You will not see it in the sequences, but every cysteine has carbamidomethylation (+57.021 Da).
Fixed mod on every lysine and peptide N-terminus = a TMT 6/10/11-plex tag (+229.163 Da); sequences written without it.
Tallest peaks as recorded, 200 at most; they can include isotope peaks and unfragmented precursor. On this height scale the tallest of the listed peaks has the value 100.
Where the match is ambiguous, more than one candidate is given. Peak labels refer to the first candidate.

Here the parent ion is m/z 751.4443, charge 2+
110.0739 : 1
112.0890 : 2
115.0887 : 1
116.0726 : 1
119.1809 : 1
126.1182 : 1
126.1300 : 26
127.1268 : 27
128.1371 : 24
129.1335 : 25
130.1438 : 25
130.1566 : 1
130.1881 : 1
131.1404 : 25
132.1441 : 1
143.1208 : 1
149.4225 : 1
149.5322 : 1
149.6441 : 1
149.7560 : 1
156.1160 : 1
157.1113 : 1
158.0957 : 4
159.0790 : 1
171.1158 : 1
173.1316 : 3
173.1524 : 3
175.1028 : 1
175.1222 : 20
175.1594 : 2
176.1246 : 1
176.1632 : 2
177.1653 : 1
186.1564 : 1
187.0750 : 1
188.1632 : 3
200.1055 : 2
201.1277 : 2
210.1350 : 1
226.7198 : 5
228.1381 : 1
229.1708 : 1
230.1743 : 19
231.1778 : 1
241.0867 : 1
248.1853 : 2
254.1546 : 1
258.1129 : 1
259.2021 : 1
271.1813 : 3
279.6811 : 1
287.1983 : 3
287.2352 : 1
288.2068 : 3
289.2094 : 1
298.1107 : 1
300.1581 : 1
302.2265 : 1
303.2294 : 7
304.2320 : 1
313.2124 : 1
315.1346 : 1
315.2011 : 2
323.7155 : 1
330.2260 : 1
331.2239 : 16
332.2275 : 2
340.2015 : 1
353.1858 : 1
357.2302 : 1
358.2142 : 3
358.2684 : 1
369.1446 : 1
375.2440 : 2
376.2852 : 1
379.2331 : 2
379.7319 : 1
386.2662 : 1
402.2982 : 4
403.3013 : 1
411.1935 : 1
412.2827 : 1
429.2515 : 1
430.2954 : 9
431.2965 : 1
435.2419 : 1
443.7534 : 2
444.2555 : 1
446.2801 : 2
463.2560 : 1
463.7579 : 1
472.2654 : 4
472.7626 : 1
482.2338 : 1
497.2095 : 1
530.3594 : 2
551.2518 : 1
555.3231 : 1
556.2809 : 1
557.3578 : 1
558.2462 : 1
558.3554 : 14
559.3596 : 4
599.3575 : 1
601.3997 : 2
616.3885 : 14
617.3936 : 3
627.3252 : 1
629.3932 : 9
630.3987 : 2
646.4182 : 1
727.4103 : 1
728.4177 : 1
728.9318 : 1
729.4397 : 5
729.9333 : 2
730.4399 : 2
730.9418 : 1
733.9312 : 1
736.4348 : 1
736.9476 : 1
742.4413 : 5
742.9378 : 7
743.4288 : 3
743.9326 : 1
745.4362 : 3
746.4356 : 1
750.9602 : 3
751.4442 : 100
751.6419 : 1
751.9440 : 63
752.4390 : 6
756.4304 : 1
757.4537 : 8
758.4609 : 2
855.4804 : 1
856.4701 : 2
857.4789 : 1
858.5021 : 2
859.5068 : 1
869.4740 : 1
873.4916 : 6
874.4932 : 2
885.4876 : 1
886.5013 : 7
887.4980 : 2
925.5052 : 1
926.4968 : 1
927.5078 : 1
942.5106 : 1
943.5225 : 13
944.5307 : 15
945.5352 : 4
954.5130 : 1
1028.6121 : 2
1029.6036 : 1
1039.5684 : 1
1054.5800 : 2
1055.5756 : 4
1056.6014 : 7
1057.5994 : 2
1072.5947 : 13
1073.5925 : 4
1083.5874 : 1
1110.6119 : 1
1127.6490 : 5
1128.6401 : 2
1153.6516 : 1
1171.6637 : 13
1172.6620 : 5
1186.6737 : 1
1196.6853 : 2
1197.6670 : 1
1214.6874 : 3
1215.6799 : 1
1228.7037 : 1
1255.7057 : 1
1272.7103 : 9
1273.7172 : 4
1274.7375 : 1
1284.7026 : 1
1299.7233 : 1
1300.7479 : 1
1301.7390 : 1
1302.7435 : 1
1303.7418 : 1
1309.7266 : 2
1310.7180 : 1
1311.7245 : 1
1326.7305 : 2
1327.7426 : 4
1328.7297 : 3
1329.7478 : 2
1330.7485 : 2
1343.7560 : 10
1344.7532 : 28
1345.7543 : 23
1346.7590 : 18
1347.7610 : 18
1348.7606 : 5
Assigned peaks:
| m/z | ion |
|---|---|
| 112.0890 | R-NH3 immonium |
| 126.1182 | reporter ion |
| 126.1300 | reporter ion |
| 127.1268 | reporter ion |
| 128.1371 | reporter ion |
| 129.1335 | reporter ion |
| 130.1438 | reporter ion |
| 131.1404 | reporter ion |
| 132.1441 | reporter ion isotope |
| 143.1208 | internal GL-CO |
| 157.1113 | y1-H2O |
| 158.0957 | y1-NH3 |
| 159.0790 | internal AS |
| 171.1158 | internal GL |
| 173.1316 | internal SL-CO |
| 175.1222 | y1 |
| 176.1246 | y1 isotope |
| 187.0750 | internal EG |
| 200.1055 | internal QA |
| 201.1277 | internal SL |
| 228.1381 | internal VQ |
| 230.1743 | tag ion |
| 231.1778 | tag ion isotope |
| 258.1129 | internal QE |
| 271.1813 | y2-NH3 |
| 288.2068 | y2 |
| 289.2094 | y2 isotope |
| 300.1581 | internal EGL |
| 303.2294 | a1 |
| 304.2320 | a1 isotope |
| 315.1346 | internal QEG |
| 331.2239 | b1 |
| 332.2275 | b1 isotope |
| 357.2302 | y3-H2O |
| 358.2142 | y3-NH3 |
| 375.2440 | y3 |
| 402.2982 | a2 |
| 403.3013 | a2 isotope |
| 412.2827 | b2-H2O |
| 429.2515 | y4-NH3 |
| 430.2954 | b2 |
| 431.2965 | b2 isotope |
| 446.2801 | y4 |
| 530.3594 | a3 |
| 558.3554 | b3 |
| 559.3596 | b3 isotope |
| 599.3575 | y6-NH3 |
| 601.3997 | a4 |
| 616.3885 | y6 |
| 617.3936 | y6 isotope |
| 629.3932 | b4 |
| 630.3987 | b4 isotope |
| 742.4413 | precursor-H2O 2+ |
| 742.9378 | precursor-NH3 2+ |
| 743.4288 | precursor-NH3 2+ isotope |
| 743.9326 | precursor-NH3 2+ 2nd isotope |
| 745.4362 | y7 |
| 746.4356 | y7 isotope |
| 751.4442 | precursor 2+ |
| 751.9440 | precursor 2+ isotope |
| 752.4390 | precursor 2+ 2nd isotope |
| 757.4537 | b5 |
| 758.4609 | b5 isotope |
| 855.4804 | y8-H2O |
| 856.4701 | y8-NH3 |
| 857.4789 | y8-NH3 isotope |
| 858.5021 | a6 |
| 859.5068 | a6 isotope |
| 869.4740 | b6-NH3 |
| 873.4916 | y8 |
| 874.4932 | y8 isotope |
| 886.5013 | b6 |
| 887.4980 | b6 isotope |
| 925.5052 | b7-H2O |
| 926.4968 | b7-NH3 |
| 927.5078 | b7-NH3 isotope |
| 943.5225 | b7 |
| 944.5307 | y9 |
| 945.5352 | y9 isotope |
| 1028.6121 | a8 |
| 1029.6036 | a8 isotope |
| 1039.5684 | b8-NH3 |
| 1054.5800 | y10-H2O |
| 1055.5756 | y10-NH3 |
| 1056.6014 | b8 |
| 1057.5994 | b8 isotope |
| 1072.5947 | y10 |
| 1073.5925 | y10 isotope |
| 1110.6119 | b9-NH3 |
| 1127.6490 | b9 |
| 1128.6401 | b9 isotope |
| 1153.6516 | y11-H2O |
| 1171.6637 | y11 |
| 1172.6620 | y11 isotope |
| 1186.6737 | a10 |
| 1196.6853 | b10-H2O |
| 1197.6670 | b10-NH3 |
| 1214.6874 | b10 |
| 1215.6799 | b10 isotope |
Hits: {"TVQAQEGLASLR": "99%"}
Intensity explained: 74%
Backbone bonds with an ion: 11 of 11
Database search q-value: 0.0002
Neutral mass: 1500.874 Da

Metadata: Source organism: Arabidopsis thaliana. Sample details: material: whole seedlings. The protease used was trypsin. Recorded with HCD fragmentation (instrument: Q Exactive).